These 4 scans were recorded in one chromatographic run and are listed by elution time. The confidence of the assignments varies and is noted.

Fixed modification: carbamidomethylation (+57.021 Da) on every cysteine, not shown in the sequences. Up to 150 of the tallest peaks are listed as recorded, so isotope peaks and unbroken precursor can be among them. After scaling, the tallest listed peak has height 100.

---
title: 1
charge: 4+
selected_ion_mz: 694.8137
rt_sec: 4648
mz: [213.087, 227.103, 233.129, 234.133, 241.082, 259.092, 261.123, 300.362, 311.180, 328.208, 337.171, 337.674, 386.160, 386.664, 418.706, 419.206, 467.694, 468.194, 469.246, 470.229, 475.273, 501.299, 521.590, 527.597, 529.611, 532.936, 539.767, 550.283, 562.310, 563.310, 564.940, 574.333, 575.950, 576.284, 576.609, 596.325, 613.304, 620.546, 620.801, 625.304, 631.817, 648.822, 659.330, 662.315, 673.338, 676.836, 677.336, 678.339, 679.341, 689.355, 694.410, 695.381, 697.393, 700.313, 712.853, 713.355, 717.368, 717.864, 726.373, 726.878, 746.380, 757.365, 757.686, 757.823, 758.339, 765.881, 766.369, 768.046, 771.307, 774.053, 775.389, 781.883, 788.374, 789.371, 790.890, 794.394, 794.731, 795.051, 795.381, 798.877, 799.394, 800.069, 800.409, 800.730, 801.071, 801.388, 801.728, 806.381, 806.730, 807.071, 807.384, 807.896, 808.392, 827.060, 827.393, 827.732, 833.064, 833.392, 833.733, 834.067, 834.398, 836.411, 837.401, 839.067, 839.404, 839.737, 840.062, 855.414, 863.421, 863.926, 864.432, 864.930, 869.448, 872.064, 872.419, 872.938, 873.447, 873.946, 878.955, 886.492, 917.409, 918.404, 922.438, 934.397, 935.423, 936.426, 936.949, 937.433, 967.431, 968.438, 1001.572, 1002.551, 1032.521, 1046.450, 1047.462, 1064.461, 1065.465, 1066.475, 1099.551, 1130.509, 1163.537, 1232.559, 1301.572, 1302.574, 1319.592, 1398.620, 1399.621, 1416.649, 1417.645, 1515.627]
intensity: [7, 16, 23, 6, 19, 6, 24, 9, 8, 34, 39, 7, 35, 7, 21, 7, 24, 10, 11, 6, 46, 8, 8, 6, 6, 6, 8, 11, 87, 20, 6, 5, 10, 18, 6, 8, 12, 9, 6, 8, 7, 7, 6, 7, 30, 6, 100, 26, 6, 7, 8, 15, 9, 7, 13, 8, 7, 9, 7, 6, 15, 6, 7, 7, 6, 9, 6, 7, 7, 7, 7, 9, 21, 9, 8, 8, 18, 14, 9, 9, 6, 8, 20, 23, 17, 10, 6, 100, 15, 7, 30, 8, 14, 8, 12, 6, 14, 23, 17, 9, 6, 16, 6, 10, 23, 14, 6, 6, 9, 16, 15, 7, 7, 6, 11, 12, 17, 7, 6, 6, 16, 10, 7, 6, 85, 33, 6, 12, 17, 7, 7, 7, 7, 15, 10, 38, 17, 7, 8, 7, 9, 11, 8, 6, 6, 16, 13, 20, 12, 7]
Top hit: YPES(+79.97)NR(+6.02)TPVK(+4.03)PSS(+79.97)VEEEDSFFR(+6.02) - doubtful; alternatively YPES(+79.97)NR(+6.02)TPVK(+4.03)PS(+79.97)SVEEEDSFFR(+6.02) - doubtful; alternatively YPESNR(+6.02)T(+79.97)PVK(+4.03)PSS(+79.97)VEEEDSFFR(+6.02) - doubtful; alternatively YPESNR(+6.02)T(+79.97)PVK(+4.03)PS(+79.97)SVEEEDSFFR(+6.02) - doubtful
Localization is not certain.
Matched peaks (first sequence): 227.103 is internal-PE | 233.129 is a2 | 234.133 is a2+i | 241.082 is internal-EE-H2O | 259.092 is internal-EE | 261.123 is b2 | 311.180 is y2-NH3 | 328.208 is y2 | 418.706 is b7-H3PO4²⁺ | 419.206 is b7-H3PO4²⁺+i | 467.694 is b7²⁺ | 468.194 is b7²⁺+i | 475.273 is y3 | 562.310 is y4 | 563.310 is y4+i | 631.817 is b10²⁺ | 659.330 is y5-H2O | 677.336 is y5 | 678.339 is y5+i | 679.341 is y5+2i | 757.823 is y12²⁺ | 788.374 is y6-H2O | 789.371 is y6-H2O+i | 806.381 is y6 | 807.384 is y6+i | 807.896 is b14-H3PO4²⁺ | 808.392 is b14-H3PO4²⁺+i | 836.411 is b7-H3PO4 | 872.419 is b15-H3PO4²⁺ | 872.938 is y15-H3PO4²⁺ | 873.447 is y15-H3PO4²⁺+i | 873.946 is y15-H3PO4²⁺+2i | 917.409 is y7-H2O | 935.423 is y7 | 936.426 is y7+i | 936.949 is b16-H3PO4²⁺ | 937.433 is y7+2i | 1032.521 is b9-H3PO4 | 1046.450 is y8-H2O | 1047.462 is y8-H2O+i | 1064.461 is y8 | 1065.465 is y8+i | 1066.475 is y8+2i | 1130.509 is b9 | 1163.537 is y9 | 1232.559 is y10-H3PO4 | 1319.592 is y11-H3PO4 | 1416.649 is y12-H3PO4 | 1417.645 is y12-H3PO4+i

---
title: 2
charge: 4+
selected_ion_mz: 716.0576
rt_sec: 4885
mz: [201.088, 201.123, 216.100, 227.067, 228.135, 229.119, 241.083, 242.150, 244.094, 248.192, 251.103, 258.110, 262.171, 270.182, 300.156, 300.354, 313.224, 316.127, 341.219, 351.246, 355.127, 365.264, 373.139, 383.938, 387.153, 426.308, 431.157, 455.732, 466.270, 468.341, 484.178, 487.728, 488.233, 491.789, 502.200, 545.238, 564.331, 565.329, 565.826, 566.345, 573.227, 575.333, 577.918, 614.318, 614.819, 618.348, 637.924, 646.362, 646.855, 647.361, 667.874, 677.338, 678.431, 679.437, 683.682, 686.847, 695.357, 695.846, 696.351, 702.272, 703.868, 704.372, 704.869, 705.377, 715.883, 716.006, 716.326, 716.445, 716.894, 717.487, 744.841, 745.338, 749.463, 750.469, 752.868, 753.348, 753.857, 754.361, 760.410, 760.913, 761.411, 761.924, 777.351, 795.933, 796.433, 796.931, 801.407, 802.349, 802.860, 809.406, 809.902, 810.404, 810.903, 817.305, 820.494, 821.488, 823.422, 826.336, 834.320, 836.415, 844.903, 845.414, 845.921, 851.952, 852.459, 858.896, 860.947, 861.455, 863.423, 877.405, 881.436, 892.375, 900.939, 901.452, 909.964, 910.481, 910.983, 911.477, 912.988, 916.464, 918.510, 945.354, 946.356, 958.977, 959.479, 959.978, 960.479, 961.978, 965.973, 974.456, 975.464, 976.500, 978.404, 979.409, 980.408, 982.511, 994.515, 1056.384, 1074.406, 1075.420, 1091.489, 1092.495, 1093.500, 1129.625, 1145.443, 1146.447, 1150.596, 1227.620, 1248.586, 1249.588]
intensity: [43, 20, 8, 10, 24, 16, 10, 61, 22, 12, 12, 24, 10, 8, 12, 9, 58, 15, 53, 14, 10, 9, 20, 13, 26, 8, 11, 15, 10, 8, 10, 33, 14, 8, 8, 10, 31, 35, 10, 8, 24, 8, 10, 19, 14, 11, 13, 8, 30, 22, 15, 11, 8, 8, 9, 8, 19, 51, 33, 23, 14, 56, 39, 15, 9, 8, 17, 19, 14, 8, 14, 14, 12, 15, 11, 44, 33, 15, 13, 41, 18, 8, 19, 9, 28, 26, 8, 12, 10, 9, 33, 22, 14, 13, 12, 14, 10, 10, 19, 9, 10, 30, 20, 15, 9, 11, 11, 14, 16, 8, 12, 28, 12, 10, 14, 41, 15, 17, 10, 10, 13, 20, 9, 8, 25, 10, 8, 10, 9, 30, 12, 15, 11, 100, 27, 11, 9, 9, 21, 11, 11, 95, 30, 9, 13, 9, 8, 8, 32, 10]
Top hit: AEGEWEDQEALDYFS(+79.97)DK(+4.03)ES(+79.97)GK(+4.03)QK(+4.03) - leaning; alternatively AEGEWEDQEALDY(+79.97)FSDK(+4.03)ES(+79.97)GK(+4.03)QK(+4.03) - doubtful; alternatively AEGEWEDQEALDY(+79.97)FS(+79.97)DK(+4.03)ESGK(+4.03)QK(+4.03) - doubtful
Localization is not certain.
Matched peaks (first sequence): 201.088 is b2 | 258.110 is b3 | 262.171 is y2-NH3 | 300.156 is internal-ALD | 355.127 is internal-EDQ-H2O | 373.139 is internal-EDQ | 387.153 is b4 | 431.157 is internal-WED | 468.341 is y4 | 545.238 is a5 | 573.227 is b5 | 614.318 is y10-H3PO4²⁺ | 614.819 is y10-H3PO4²⁺+i | 695.846 is y11-H3PO4²⁺ | 696.351 is y11-H3PO4²⁺+i | 702.272 is b6 | 744.841 is y11²⁺ | 745.338 is y11²⁺+i | 802.349 is y12²⁺ | 809.902 is y13-H3PO4²⁺ | 810.404 is y13-H3PO4²⁺+i | 810.903 is y13-H3PO4²⁺+2i | 817.305 is b7 | 845.414 is y14-H3PO4²⁺ | 845.921 is y14-H3PO4²⁺+i | 858.896 is y13²⁺ | 945.354 is b8 | 946.356 is b8+i | 994.515 is y8-NH3 | 1074.406 is b9 | 1145.443 is b10 | 1146.447 is b10+i | 1227.620 is y10-H3PO4

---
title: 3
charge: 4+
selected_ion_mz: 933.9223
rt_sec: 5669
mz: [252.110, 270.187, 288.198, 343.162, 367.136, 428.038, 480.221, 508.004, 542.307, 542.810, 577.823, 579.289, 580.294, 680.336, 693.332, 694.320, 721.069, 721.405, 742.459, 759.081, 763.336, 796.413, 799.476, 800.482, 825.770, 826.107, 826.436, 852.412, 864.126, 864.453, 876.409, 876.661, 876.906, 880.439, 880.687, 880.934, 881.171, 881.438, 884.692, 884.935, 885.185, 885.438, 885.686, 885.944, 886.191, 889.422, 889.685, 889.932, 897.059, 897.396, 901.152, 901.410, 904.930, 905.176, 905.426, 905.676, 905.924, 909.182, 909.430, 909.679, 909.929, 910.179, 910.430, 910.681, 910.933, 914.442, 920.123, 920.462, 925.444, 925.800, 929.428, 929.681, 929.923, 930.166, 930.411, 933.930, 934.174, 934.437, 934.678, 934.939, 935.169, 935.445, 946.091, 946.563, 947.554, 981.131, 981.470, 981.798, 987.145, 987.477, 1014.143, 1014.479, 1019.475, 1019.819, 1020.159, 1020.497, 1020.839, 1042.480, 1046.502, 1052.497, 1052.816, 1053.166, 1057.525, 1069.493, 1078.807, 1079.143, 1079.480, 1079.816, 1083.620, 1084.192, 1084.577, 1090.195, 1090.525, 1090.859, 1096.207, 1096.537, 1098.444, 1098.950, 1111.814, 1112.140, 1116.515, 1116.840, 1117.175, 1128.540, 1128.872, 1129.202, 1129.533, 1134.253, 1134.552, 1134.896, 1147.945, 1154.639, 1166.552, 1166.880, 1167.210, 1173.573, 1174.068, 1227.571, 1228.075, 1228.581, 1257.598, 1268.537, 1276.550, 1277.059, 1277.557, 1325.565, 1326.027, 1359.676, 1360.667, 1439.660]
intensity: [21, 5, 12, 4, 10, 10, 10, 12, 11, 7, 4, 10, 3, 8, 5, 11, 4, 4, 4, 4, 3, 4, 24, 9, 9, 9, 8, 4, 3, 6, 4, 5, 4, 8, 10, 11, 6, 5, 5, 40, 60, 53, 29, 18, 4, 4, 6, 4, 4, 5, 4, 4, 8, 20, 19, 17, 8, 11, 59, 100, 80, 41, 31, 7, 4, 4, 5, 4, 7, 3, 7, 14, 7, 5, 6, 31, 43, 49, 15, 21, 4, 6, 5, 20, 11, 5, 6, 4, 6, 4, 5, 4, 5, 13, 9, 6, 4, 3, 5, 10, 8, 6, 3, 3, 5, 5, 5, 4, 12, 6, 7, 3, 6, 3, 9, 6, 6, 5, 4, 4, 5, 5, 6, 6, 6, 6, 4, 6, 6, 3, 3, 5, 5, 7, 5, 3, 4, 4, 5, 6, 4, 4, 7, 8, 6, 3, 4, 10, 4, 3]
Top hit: HNDIVDS(+79.97)DSDAEDR(+6.02)GTLS(+79.97)AELTAAHFGGGGGLLHK(+4.03) - doubtful; alternatively HNDIVDS(+79.97)DS(+79.97)DAEDR(+6.02)GTLSAELTAAHFGGGGGLLHK(+4.03) - doubtful; alternatively HNDIVDS(+79.97)DSDAEDR(+6.02)GT(+79.97)LSAELTAAHFGGGGGLLHK(+4.03) - doubtful; alternatively HNDIVDSDS(+79.97)DAEDR(+6.02)GTLS(+79.97)AELTAAHFGGGGGLLHK(+4.03) - doubtful
Localization is not certain.
Matched peaks (first sequence): 252.110 is b2 | 270.187 is y2-H2O | 288.198 is y2 | 343.162 is internal-NDI | 367.136 is b3 | 480.221 is b4 | 542.307 is y11²⁺ | 542.810 is y11²⁺+i | 577.823 is y12²⁺ | 579.289 is b5 | 580.294 is b5+i | 694.320 is b6 | 742.459 is y8 | 763.336 is b7-H3PO4 | 799.476 is y9 | 800.482 is y9+i | 909.430 is precursor-H3PO4⁴⁺ | 909.679 is precursor-H3PO4⁴⁺+i | 909.929 is precursor-H3PO4⁴⁺+2i | 910.179 is precursor-H3PO4⁴⁺+3i | 929.428 is precursor-H2O⁴⁺ | 929.681 is precursor-NH3⁴⁺ | 1083.620 is y11 | 1098.444 is b20-H3PO4²⁺ | 1098.950 is b20-H3PO4²⁺+i | 1154.639 is y12 | 1276.550 is b24-H3PO4²⁺ | 1277.059 is b24-H3PO4²⁺+i | 1277.557 is b24-H3PO4²⁺+2i

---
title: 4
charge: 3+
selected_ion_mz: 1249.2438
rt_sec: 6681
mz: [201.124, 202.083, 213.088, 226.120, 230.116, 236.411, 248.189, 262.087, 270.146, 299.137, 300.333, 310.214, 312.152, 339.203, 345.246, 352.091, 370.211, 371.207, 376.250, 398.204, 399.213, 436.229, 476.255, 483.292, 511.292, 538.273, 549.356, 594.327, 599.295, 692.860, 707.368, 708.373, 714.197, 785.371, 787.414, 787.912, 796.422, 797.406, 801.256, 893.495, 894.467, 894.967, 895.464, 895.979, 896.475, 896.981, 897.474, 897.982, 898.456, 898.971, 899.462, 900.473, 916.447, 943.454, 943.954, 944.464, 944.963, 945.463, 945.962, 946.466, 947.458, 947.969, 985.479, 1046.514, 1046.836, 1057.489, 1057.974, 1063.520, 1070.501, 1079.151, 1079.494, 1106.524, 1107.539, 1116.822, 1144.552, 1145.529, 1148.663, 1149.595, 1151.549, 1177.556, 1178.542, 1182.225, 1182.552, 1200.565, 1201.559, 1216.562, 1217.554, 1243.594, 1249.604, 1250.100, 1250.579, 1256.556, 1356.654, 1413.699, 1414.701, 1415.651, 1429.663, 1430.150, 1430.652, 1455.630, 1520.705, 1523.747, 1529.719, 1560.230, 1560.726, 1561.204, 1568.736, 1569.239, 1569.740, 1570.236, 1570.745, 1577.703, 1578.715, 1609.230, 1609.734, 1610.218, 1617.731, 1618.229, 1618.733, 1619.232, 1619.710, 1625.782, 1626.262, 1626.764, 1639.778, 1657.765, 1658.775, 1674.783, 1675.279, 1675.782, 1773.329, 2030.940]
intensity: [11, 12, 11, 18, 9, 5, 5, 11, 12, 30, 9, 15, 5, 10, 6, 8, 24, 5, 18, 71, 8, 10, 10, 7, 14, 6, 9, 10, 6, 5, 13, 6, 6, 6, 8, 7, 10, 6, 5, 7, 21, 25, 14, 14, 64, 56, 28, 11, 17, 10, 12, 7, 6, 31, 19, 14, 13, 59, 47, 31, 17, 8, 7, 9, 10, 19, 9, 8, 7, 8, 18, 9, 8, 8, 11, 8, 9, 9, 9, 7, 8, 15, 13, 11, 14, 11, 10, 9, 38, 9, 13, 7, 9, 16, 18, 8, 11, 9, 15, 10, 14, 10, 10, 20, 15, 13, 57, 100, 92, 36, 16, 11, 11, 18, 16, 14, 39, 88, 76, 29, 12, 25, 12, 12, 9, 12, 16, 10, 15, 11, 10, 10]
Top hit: SNPVIPIS(+79.97)SSN(+0.98)HSARSPFEGAVTESQSLFSDNFR - fairly confident
Matched peaks: 202.083 is b2 | 299.137 is b3 | 310.214 is internal-PVI | 370.211 is a4 | 398.204 is b4 | 436.229 is y3 | 476.255 is internal-QSLF | 483.292 is a5 | 511.292 is b5 | 785.371 is y6 | 898.456 is y7 | 899.462 is y7+i | 900.473 is y7+2i | 985.479 is y8 | 1182.225 is y32³⁺ | 1182.552 is y32³⁺+i | 1200.565 is y10 | 1201.559 is y10+i | 1216.562 is y22²⁺ | 1243.594 is precursor-NH3³⁺ | 1415.651 is b27-H2O²⁺ | 1429.663 is y26²⁺ | 1455.630 is b14-NH3 | 1520.705 is y28-H3PO4²⁺ | 1529.719 is y13 | 1561.204 is y28-NH3²⁺ | 1609.230 is y29-H2O²⁺ | 1609.734 is y29-H2O²⁺+i | 1618.229 is y29²⁺ | 1618.733 is y29²⁺+i | 1619.232 is y29²⁺+2i | 1625.782 is y30-H3PO4²⁺ | 1639.778 is y15-H2O | 1657.765 is y15 | 1658.775 is y15+i | 1674.783 is y30²⁺ | 1675.279 is y30²⁺+i | 1675.782 is y30²⁺+2i | 2030.940 is y18

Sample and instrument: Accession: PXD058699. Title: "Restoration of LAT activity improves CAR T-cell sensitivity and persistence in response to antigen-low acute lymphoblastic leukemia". Organism(s): Homo sapiens. Experimental condition: strain: Jurkat (CD22BBz CAR clone) co-incubated with NALM6; material: cells; time: 15 min co-incubation; extract: phosphopeptides (TiO2 and Fe-NTA enrichment); fraction: high pH fraction 11. Proteolysis: trypsin. Recorded with HCD fragmentation (instrument: Q Exactive HF-X).